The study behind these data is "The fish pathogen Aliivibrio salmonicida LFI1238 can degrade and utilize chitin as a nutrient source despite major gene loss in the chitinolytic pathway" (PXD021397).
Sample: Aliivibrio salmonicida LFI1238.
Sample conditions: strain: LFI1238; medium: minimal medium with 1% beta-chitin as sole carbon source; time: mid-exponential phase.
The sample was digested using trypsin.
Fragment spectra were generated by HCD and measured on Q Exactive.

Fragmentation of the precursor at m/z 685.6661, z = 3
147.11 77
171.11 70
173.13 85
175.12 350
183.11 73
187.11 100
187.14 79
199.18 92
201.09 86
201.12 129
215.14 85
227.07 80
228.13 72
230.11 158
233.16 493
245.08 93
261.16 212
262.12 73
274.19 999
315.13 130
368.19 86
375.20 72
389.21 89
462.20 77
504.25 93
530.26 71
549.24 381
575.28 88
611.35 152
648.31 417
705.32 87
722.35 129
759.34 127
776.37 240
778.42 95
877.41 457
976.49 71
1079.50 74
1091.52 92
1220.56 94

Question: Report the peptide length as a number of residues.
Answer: 17 residues in total.

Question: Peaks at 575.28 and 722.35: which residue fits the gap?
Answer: For a gap of 147.07, the match is phenylalanine (F), with residue mass 147.07.

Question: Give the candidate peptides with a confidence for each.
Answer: {"FIAENFLEDVTQVC(+57.02)DVR": "99%"}

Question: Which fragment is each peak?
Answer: 173.13 internal-VT-28, 175.12 y1, 183.11 internal-VT-18, 201.09 internal-AE, 201.12 internal-VT, 227.07 internal-ED-18, 228.13 internal-QV, 230.11 internal-TQ, 233.16 a2, 245.08 internal-ED, 261.16 b2, 262.12 internal-NF, 274.19 y2, 315.13 internal-AEN, 375.20 internal-NFL, 389.21 y3, 462.20 internal-AENF, 549.24 y4, 575.28 b5, 648.31 y5, 705.32 b6-17, 722.35 b6, 759.34 y6-17, 776.37 y6, 877.41 y7, 976.49 y8, 1079.50 b9, 1091.52 y9, 1220.56 y10